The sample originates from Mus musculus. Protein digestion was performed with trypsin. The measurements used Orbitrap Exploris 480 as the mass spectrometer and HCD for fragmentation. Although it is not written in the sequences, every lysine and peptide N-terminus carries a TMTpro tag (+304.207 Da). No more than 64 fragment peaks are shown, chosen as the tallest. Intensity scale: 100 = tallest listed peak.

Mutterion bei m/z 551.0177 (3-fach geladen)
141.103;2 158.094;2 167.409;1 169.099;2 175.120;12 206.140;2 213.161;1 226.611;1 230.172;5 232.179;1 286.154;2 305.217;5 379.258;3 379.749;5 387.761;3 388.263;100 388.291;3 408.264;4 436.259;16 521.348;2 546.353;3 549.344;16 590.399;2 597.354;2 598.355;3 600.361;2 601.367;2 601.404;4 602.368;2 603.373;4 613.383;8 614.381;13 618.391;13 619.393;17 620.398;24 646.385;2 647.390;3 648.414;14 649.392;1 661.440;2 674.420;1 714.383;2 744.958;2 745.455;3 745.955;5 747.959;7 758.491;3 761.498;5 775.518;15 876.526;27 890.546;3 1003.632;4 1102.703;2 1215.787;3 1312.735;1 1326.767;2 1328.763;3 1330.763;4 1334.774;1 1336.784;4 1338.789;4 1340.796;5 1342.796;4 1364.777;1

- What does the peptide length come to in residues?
  Residue count: 9.

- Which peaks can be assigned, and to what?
  y1 = 175.12; y4 = 775.52; y4++ = 388.26; y5 = 890.55; y6 = 1003.63; y7 = 1102.70; y8 = 1215.79; b1 = 436.26; b2 = 549.34; b3 = 648.41; b4 = 761.50; b5 = 876.53; y1-NH3 = 158.09; y2-NH3 = 590.40; y3-NH3 = 661.44; y4-NH3 = 758.49; y4-NH3++ = 379.75; a1 = 408.26; a2 = 521.35; internal PA-CO = 141.10; internal PA = 169.10; internal LV = 213.16; internal PAK = 601.40; tag ion = 305.22

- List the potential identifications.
  MLVIDPAKR - very strong, 99%

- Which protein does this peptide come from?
  Stress-activated protein kinase JNK (Mapk10, E9QN59), residues 369 to 377.

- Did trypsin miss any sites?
  The count is 1, after K8.